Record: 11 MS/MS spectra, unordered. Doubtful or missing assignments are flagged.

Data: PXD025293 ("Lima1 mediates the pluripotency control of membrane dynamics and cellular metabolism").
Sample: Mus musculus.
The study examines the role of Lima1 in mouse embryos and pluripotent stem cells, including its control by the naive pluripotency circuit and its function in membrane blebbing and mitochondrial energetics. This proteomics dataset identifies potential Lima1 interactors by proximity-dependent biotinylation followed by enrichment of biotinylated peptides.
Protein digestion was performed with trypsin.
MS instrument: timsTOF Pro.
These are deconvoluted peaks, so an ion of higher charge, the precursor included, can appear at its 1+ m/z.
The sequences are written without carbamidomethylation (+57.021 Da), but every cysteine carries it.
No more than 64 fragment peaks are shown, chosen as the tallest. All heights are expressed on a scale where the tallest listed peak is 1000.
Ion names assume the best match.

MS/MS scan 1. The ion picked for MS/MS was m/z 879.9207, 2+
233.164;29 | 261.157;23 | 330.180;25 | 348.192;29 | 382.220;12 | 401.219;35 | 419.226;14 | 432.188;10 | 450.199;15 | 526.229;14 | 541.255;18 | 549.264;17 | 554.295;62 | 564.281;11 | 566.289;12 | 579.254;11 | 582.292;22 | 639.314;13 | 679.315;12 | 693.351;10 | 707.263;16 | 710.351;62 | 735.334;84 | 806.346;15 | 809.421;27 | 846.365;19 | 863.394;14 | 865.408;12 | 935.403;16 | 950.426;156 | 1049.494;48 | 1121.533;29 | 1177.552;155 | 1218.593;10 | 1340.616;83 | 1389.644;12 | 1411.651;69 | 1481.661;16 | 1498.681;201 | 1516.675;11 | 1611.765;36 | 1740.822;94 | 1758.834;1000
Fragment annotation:
ion	m/z
y4	541.255
y6	735.334
y7	863.394
y8	950.426
y9	1049.494
y11	1177.552
y12	1340.616
y13	1411.651
y14	1498.681
y15	1611.765
b2	261.157
b3	348.192
b4	419.226
b5	582.292
b6	639.314
b7	710.351
b8	809.421
b12	1218.593
y7-NH3	846.365
y14-NH3	1481.661
b3-H2O	330.180
b4-H2O	401.219
b5-H2O	564.281
a2	233.164
a5	554.295
precursor	1758.834
Peptide call: FLSAYGAVSQGHCHPK (confidence 0.99)

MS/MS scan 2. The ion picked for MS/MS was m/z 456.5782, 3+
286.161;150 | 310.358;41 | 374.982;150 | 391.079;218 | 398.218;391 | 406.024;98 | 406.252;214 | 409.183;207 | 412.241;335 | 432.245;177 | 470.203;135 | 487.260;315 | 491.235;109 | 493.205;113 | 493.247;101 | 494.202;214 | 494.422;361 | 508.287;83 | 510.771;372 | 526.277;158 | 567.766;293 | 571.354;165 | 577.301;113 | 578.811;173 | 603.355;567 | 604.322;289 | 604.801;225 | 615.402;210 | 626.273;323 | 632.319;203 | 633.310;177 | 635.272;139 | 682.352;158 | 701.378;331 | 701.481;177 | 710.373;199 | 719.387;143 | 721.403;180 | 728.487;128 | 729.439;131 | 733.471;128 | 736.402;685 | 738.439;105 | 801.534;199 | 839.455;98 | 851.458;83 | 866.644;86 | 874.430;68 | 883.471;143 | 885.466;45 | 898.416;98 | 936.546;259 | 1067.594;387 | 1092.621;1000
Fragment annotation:
ion	m/z
y3	398.218
y4	526.277
y6	736.402
y7	883.471
y8(2+)	510.771
b5	632.319
y6-NH3	719.387
a5	604.322
Peptide call: FSIHFPLQNHK (confidence 0.99)

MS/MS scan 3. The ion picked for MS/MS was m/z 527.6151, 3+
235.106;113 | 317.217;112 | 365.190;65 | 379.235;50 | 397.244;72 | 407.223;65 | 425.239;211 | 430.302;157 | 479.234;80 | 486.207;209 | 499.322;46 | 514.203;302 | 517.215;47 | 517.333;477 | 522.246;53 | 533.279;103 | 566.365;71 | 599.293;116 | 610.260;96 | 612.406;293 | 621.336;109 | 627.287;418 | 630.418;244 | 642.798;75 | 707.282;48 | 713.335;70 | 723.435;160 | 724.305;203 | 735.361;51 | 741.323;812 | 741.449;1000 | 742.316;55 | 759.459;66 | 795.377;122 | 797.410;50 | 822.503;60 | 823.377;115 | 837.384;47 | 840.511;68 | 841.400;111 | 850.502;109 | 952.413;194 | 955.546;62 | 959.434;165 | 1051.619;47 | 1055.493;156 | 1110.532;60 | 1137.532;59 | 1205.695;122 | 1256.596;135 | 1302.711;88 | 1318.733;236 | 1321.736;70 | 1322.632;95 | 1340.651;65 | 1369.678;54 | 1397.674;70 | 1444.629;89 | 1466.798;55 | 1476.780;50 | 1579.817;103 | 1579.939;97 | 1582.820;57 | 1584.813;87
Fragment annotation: nothing assigned
Peptide call: no reliable match

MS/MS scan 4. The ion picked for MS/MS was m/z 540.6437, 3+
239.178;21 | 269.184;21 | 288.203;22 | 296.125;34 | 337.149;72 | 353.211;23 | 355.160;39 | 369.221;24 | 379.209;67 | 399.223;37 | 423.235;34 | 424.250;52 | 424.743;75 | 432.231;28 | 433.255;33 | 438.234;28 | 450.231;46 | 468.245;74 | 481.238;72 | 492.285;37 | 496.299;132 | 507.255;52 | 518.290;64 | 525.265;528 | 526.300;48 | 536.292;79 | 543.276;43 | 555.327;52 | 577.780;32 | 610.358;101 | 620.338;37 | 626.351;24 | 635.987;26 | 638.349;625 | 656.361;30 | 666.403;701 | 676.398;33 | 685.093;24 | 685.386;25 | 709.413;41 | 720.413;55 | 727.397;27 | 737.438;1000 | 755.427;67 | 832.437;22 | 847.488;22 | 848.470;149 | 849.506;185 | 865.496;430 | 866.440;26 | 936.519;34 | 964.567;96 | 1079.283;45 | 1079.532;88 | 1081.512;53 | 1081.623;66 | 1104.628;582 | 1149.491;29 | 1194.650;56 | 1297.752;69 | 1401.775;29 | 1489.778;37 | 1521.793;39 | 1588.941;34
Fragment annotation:
ion	m/z
y2	288.203
y4	496.299
y6	666.403
y7	737.438
y7(2+)	369.221
y8	865.496
y8(2+)	433.255
y9	964.567
b6	543.276
b7	656.361
b8	755.427
y5-NH3	536.292
y7-NH3	720.413
y8-NH3	848.470
y8-NH3(2+)	424.743
b4-H2O	355.160
b5-H2O	468.245
b6-H2O	525.265
b7-H2O	638.349
b10-H2O	936.519
internal-LGAH	379.209
internal-T[-18.0106]TTI	399.223
Peptide call: ST[-18.0106]TTIGLVQALGAHLR (confidence 0.10); alternatively STT[-18.0106]TIGLVQALGAHLR (confidence 0.10); alternatively STTT[-18.0106]IGLVQALGAHLR (confidence 0.10); alternatively S[-18.0106]TTTIGLVQALGAHLR (confidence 0.05)
Same sequence; the site is what is uncertain.

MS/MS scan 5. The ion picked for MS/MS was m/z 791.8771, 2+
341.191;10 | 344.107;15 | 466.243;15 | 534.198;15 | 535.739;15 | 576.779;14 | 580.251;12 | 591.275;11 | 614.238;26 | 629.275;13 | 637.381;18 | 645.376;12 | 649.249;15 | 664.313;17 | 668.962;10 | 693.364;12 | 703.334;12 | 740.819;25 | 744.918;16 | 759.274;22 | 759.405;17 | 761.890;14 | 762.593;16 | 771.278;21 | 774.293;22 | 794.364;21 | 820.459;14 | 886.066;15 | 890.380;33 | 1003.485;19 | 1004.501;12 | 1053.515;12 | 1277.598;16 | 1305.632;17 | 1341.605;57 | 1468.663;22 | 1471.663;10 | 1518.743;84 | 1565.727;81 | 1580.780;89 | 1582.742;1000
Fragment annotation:
ion	m/z
y5	580.251
y7	890.380
y11	1341.605
b4	466.243
b6	693.364
b8	1003.485
y9-CH4SO	1053.515
y11-CH4SO	1277.598
precursor	1582.742
Peptide call: LQSHNLYFGSNM[+15.9949]R (confidence 0.50)

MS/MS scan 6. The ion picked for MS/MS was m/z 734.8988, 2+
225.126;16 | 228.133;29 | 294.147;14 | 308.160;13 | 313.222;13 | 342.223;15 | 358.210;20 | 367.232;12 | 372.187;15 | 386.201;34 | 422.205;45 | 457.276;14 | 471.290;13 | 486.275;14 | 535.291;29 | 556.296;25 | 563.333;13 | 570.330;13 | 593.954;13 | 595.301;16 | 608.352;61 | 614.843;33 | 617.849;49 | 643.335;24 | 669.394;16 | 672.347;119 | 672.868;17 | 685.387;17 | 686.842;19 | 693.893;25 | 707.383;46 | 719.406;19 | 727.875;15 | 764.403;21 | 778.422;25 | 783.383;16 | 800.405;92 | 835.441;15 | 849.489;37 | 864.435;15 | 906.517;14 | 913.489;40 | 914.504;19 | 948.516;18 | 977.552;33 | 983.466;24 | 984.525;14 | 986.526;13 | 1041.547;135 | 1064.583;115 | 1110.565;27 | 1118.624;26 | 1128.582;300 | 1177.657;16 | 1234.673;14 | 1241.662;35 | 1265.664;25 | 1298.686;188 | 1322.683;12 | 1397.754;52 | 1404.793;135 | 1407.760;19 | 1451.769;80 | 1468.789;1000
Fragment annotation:
ion	m/z
y2	294.147
y4	422.205
y5	535.291
y6	672.347
y7	800.405
y8	913.489
y9	984.525
y10	1041.547
y11	1128.582
y12	1241.662
y13	1298.686
y14	1397.754
b3	228.133
b8	669.394
b12	1118.624
b14	1322.683
y4-CH4SO	358.210
y5-CH4SO	471.290
y6-CH4SO	608.352
y7-NH3	783.383
y8-CH4SO	849.489
y10-CH4SO	977.552
y11-CH4SO	1064.583
y11-H2O	1110.565
y12-CH4SO	1177.657
precursor	1468.789
Peptide call: AVGISGAIQHLAGM[+15.9949]K (confidence 0.99)

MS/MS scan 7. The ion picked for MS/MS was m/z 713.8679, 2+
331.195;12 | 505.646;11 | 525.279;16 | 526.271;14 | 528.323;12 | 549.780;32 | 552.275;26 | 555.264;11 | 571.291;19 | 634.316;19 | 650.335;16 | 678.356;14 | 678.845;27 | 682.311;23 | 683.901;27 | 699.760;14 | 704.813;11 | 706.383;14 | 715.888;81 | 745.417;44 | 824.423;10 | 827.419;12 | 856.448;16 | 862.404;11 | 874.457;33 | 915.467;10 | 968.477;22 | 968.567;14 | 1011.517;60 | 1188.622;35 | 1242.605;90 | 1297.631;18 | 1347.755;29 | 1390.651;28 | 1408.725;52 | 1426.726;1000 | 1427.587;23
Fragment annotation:
ion	m/z
y7	745.417
y8	874.457
y9	1011.517
y10(2+)	549.780
y12	1242.605
y13(2+)	678.356
b7	682.311
y8-H2O	856.448
precursor	1426.726
Peptide call: ALSGSHEASGEILR (confidence 0.90)

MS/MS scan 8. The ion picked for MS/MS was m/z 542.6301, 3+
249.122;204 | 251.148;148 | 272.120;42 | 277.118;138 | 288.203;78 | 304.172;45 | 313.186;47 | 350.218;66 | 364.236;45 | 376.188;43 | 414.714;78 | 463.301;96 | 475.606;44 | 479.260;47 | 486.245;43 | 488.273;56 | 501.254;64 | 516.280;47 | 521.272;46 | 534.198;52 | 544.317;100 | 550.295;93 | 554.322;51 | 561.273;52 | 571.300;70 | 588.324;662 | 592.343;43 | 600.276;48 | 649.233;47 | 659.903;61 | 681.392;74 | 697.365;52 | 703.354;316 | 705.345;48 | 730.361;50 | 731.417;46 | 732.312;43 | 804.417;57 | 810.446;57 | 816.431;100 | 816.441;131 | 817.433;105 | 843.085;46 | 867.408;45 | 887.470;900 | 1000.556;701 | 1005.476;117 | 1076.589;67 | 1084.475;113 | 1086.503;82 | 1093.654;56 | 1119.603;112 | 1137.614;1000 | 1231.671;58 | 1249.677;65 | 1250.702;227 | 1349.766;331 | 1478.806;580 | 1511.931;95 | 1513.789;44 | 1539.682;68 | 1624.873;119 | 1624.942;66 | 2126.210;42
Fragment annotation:
ion	m/z
y2	288.203
y4	588.324
y5	703.354
y6	816.441
y7	887.470
y8	1000.556
y9	1137.614
y10	1250.702
y11	1349.766
y12	1478.806
b2	277.118
b3	376.188
b7	810.446
y4-NH3	571.300
y9-H2O	1119.603
a2	249.122
internal-IH	251.148
internal-VIH	350.218
internal-IHL	364.236
internal-VIHL	463.301
internal-EVIH	479.260
Peptide call: FEVIHLALDHYLR (confidence 0.99)

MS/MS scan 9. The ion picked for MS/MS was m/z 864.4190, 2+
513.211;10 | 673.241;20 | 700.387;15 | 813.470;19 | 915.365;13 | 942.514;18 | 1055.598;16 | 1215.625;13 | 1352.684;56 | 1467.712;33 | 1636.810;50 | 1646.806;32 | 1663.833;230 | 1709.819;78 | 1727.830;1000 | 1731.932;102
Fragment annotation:
ion	m/z
y5	700.387
y6	813.470
y7	942.514
y8	1055.598
y9	1215.625
y10	1352.684
y11	1467.712
b4	513.211
b5	673.241
b7	915.365
precursor	1727.830
Peptide call: M[+15.9949]LDHCLELQLFHR (confidence 0.90)

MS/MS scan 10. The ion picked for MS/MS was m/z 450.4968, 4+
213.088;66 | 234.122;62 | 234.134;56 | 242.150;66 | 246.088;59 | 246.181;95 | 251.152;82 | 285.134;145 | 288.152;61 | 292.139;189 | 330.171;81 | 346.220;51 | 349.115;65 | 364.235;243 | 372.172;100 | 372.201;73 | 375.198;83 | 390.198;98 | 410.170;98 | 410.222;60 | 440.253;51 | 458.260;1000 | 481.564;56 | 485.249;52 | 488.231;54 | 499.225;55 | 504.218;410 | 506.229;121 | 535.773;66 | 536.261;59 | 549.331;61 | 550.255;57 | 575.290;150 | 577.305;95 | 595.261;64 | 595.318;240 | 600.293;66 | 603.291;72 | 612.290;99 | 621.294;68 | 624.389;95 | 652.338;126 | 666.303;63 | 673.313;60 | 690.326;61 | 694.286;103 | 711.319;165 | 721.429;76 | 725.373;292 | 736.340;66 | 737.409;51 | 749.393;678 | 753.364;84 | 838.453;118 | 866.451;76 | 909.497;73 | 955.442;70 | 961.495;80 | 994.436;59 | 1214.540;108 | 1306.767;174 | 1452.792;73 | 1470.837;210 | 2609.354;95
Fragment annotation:
ion	m/z
y2	246.181
y4	458.260
y5	595.318
y6	652.338
y7	749.393
y7(2+)	375.198
b5	624.389
y4-H2O	440.253
y5-H2O	577.305
y11-H2O(2+)	535.773
y11-NH3(2+)	536.261
internal-PGH	292.139
internal-LLH	364.235
internal-LHFS	485.249
internal-PGHPD	504.218
internal-PGHPDV	603.291
Peptide call: ILLHFSQT[-18.0106]GAPGHPDVK (confidence 0.20); alternatively ILLHFS[-18.0106]QTGAPGHPDVK (confidence 0.15)
Same sequence; the site is what is uncertain.

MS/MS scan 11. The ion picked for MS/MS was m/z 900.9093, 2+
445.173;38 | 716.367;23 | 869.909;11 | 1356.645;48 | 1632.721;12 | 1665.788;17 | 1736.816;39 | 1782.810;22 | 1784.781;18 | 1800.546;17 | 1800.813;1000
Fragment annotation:
ion	m/z
y8	716.367
y15	1356.645
y17	1632.721
b4	445.173
precursor	1800.813
Peptide call: PAM[+15.9949]EPGNGSLDLGGDAAGR (confidence 0.60)